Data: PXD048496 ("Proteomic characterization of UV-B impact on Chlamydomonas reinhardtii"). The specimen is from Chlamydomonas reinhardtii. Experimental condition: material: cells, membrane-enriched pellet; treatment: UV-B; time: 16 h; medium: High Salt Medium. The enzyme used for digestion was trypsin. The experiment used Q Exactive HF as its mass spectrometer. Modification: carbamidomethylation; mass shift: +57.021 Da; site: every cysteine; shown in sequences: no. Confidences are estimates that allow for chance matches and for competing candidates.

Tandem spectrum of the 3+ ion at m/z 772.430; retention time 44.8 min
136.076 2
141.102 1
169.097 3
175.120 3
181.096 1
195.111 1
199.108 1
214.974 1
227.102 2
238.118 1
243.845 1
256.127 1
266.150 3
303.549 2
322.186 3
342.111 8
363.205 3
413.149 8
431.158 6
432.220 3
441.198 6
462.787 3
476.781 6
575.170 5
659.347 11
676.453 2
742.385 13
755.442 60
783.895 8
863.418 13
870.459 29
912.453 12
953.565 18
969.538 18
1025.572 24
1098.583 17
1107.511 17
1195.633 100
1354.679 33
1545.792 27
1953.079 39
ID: PAPPPPAPKPAVPEVDPAVELAR, 90%
Mods: none | Chemical formula: C107H171N27O30 | Intensity explained: 60% | Organism: Chlamydomonas reinhardtii | Observed mass: 2314.268 Da
Annotated peaks: y11 = 1195.633 | y7 = 755.442 | y19 = 1953.079 | y8 = 870.459 | y20^2 = 1025.572 | y9 = 969.538 | y10 = 1098.583 | internal PEVD = 441.198 | y1 = 175.120 | b2 = 169.097 | b3 = 266.150 | b4 = 363.205 | internal PE = 227.102 | internal PP = 195.111 | internal PE-CO = 199.108 | a2 = 141.102